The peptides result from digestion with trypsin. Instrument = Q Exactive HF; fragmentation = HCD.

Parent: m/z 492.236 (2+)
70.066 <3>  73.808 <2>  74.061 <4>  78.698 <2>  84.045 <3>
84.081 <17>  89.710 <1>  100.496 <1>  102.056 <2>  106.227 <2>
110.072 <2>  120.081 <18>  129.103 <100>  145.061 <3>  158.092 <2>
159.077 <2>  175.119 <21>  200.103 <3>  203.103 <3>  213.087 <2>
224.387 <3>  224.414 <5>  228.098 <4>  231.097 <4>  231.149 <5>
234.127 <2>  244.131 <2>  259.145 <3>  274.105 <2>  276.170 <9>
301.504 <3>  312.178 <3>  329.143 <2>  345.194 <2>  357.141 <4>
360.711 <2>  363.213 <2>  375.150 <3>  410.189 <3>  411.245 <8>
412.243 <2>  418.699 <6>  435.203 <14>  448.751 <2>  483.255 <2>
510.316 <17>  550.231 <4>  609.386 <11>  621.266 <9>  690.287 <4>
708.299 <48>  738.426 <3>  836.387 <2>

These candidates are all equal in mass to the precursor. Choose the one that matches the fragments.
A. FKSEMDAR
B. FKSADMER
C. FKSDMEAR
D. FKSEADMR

Option: B; peptide: FKSADMER.

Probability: 99%
Marked peaks: 708.299 -> y6 | 175.119 -> y1 | 120.081 -> imm(F) | 84.081 -> imm(K-17) | 435.203 -> y3 | 276.170 -> b2 | 621.266 -> y5 | 418.699 -> y7^2 | 550.231 -> y4 | 690.287 -> y6-18 | 259.145 -> b2-17 | 84.045 -> imm(E-18) | 410.189 -> y7-17^2 | 102.056 -> imm(E) | 274.105 -> SAD internal | 836.387 -> y7 | 345.194 -> b3-18 | 158.092 -> y1-17
Likely co-fragmented peptide: SGTEVVVHR [z=2] - 145.061 -> b2 | 312.178 -> y2 | 375.150 -> b4 | 411.245 -> y3 | 510.316 -> y4 | 609.386 -> y5 | 738.426 -> y6